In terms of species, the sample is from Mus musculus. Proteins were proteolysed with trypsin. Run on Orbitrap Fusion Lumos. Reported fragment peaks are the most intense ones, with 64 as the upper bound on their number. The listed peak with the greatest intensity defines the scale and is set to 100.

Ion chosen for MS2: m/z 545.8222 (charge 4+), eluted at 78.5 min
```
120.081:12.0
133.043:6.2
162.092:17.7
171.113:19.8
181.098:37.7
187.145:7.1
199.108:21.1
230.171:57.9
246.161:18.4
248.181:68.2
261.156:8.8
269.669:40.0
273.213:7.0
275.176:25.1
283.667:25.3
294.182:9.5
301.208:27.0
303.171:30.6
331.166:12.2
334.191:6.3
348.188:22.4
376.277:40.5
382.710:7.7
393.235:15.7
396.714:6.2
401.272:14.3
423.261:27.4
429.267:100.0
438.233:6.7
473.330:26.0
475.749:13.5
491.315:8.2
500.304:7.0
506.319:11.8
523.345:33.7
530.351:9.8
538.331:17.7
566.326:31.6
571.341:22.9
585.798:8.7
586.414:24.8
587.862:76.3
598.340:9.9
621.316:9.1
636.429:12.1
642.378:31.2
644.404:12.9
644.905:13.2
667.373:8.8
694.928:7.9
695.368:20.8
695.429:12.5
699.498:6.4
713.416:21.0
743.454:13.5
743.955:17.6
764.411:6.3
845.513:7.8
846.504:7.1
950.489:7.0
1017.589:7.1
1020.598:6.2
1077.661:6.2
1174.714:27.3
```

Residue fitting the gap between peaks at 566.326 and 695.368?
The match is glutamate (E): gap 129.042, residue mass 129.043.

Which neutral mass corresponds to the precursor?
Subtract 1.00728 from the m/z and multiply the result by 4: 2179.260 Da.

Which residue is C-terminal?
K (lysine).

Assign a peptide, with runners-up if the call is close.
[+229.1629]-AQHEPTLPTLSFRPK[+229.1629] (0.99)

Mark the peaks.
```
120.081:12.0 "imm(F)"
133.043:6.2 "?"
162.092:17.7 "?"
171.113:19.8 "internal PT-CO"
181.098:37.7 "internal PT-H2O"
187.145:7.1 "?"
199.108:21.1 "internal PT"
230.171:57.9 "tag ion"
246.161:18.4 "?"
248.181:68.2 "?"
261.156:8.8 "?"
269.669:40.0 "?"
273.213:7.0 "a1"
275.176:25.1 "?"
283.667:25.3 "b3^2+"
294.182:9.5 "?"
301.208:27.0 "b1"
303.171:30.6 "?"
331.166:12.2 "?"
334.191:6.3 "?"
348.188:22.4 "b4^2+"
376.277:40.5 "y1"
382.710:7.7 "?"
393.235:15.7 "?"
396.714:6.2 "b5^2+"
401.272:14.3 "a2"
423.261:27.4 "y5-H2O^2+"
429.267:100.0 "b2"
438.233:6.7 "b6-H2O^2+"
473.330:26.0 "y2"
475.749:13.5 "?"
491.315:8.2 "?"
500.304:7.0 "?"
506.319:11.8 "?"
523.345:33.7 "?"
530.351:9.8 "?"
538.331:17.7 "a3"
566.326:31.6 "b3"
571.341:22.9 "?"
585.798:8.7 "?"
586.414:24.8 "?"
587.862:76.3 "y8^2+"
598.340:9.9 "?"
621.316:9.1 "?"
636.429:12.1 "?"
642.378:31.2 "?"
644.404:12.9 "y9^2+"
644.905:13.2 "y9^2+ 13C"
667.373:8.8 "a4"
694.928:7.9 "y10^2+"
695.368:20.8 "b4"
695.429:12.5 "y10^2+ 13C"
699.498:6.4 "?"
713.416:21.0 "?"
743.454:13.5 "y11^2+"
743.955:17.6 "y11^2+ 13C"
764.411:6.3 "?"
845.513:7.8 "y5-H2O"
846.504:7.1 "y5-NH3"
950.489:7.0 "?"
1017.589:7.1 "?"
1020.598:6.2 "?"
1077.661:6.2 "y7"
1174.714:27.3 "y8"
```

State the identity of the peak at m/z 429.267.
The peak at m/z 429.267 is the ion b2, which here means the first 2 residues (AQ), charge 1+.

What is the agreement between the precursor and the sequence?
+3.6 ppm, based on a calculated m/z of 545.8203.